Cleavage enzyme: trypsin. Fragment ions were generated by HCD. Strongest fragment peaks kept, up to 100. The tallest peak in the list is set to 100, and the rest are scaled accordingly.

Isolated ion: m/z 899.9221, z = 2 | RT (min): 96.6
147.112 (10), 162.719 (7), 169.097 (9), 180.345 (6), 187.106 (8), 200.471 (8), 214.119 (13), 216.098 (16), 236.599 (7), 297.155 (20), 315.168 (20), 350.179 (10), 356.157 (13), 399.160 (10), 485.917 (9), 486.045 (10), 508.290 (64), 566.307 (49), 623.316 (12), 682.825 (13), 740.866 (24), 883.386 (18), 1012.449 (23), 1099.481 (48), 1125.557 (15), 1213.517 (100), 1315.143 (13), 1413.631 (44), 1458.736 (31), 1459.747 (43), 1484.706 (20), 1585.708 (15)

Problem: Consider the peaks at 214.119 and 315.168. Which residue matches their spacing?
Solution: Measured gap 101.049 versus residue mass 101.048: a match to threonine (T).

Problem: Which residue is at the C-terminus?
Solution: Arginine [R].

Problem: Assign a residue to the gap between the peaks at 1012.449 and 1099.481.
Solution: The step is 87.032; serine (S) has residue mass 87.032 and matches it.

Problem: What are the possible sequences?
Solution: VNTASLNSEEMN[Deamidated]GLYR (0.99)

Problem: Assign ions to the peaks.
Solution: 214.119 (b2+) | 216.098 (NT internal) | 297.155 (b3-H2O+) | 315.168 (b3+) | 508.290 (y4+) | 623.316 (y5+) | 883.386 (y7+) | 1012.449 (y8+) | 1099.481 (y9+) | 1213.517 (y10+) | 1413.631 (y12+) | 1585.708 (y14+)

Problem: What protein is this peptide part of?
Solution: Phosphoenolpyruvate synthase (ppsA, Q6MIK2, Bdellovibrio bacteriovorus), residues 262 to 277.

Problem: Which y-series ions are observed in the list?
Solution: y4, y5, y7, y8, y9, y10, y12 and y14.

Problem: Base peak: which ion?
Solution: It is y10+ at m/z 1213.517: the last 10 residues (NSEEMNGLYR), charge 1+.